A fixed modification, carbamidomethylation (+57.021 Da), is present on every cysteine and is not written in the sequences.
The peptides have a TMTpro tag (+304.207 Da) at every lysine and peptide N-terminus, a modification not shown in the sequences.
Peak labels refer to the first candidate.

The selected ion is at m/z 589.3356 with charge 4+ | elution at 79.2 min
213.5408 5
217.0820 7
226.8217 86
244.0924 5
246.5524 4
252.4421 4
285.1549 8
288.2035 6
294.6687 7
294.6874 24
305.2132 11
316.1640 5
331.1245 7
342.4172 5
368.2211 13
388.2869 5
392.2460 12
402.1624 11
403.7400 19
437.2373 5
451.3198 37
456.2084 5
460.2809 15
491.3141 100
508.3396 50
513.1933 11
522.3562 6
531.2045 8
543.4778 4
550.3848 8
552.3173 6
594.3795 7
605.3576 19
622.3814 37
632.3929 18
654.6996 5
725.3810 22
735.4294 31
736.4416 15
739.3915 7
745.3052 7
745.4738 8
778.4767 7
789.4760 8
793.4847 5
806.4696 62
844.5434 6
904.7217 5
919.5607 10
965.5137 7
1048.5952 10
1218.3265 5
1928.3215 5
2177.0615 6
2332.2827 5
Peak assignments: 451.3198 [y(1) +K], 508.3396 [y(2) +G], 622.3814 [y(3) +N], 392.2460 [b(1) +S], 491.3141 [b(2) +V], 735.4294 [b(4) +PF], 806.4696 [b(5) +A], 919.5607 [b(6) +L], 1048.5952 [b(7) +E], 605.3576 [y(3)-NH3], 789.4760 [y(5)-NH3], 778.4767 [a(5)], 217.0820 [internal ES], 244.0924 [internal EN], 285.1549 [internal NAV], 316.1640 [internal PFA], 331.1245 [internal SEN], 402.1624 [internal SENA], 305.2132 [tag ion]
Call: SVPFALESENAVALNGK [firm]
Mods: only the fixed ones
Molecular formula: C93[13C]14H174N22[15N]4O32
Calculated mass: 2353.3139 Da
Mass error: -0.2 ppm
Cleavages seen: 9 of 16
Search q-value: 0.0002
Source protein: Cell wall surface anchor family protein (Bd2872, Q6MJA9)
Location: 161-177
Species: Bdellovibrio bacteriovorus
Measured neutral mass: 2353.313 Da

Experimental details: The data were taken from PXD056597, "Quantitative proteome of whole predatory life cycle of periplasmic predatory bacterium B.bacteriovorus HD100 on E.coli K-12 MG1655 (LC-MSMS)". The sample originates from Bdellovibrio bacteriovorus HD100. Sample details: strain: HD100 and K-12 MG1655; material: cell pellet; genotype: wild type; medium: Ca/HEPES buffer. Proteolytic enzyme: trypsin. The mass spectrometer used for acquisition was Orbitrap Fusion Lumos.